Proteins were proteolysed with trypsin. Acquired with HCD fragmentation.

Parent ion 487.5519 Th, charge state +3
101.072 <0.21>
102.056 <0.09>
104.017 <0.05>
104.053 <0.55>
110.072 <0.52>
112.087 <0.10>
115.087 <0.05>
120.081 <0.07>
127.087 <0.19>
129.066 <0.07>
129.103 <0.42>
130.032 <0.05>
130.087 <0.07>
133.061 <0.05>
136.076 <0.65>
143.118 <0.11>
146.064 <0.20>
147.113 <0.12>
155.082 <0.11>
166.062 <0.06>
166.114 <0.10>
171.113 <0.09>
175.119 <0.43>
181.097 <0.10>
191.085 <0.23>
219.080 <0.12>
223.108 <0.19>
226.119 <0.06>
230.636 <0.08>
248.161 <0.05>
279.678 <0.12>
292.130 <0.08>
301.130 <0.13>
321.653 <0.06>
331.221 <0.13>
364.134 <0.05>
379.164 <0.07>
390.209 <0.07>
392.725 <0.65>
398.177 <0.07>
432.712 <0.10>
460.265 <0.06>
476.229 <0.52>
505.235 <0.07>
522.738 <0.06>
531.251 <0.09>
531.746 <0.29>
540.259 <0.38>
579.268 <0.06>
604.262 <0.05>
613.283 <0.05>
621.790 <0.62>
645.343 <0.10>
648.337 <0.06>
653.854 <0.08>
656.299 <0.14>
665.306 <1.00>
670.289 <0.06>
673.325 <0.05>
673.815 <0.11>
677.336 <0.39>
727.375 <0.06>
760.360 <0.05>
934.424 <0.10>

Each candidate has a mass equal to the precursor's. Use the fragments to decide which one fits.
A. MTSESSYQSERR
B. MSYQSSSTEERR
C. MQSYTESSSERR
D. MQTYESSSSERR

(B)
b and y ions that find a matching peak: 6 for A, 11 for B, 7 for C and 6 for D.

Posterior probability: 99%
Interpreted peaks: 175.119 (y_1), 331.221 (y_2), 166.114 (y_2++), 460.265 (y_3), 230.636 (y_3++), 432.712 (y_7++), 476.229 (y_8++), 540.259 (y_9++), 621.790 (y_10++), 665.306 (y_11++), 219.080 (b_2), 673.325 (y_5-NH3), 760.360 (y_6-NH3), 934.424 (y_8-NH3), 531.251 (y_9-H2O++), 531.746 (y_9-NH3++), 613.283 (y_10-NH3++), 656.299 (y_11-H2O++), 364.134 (b_3-H2O), 191.085 (a_2), 292.130 (internal YQ), 379.164 (internal SYQ), 101.072 (imm Q), 102.056 (imm E), 104.053 (imm M), 112.087 (imm R-NH3), 136.076 (imm Y)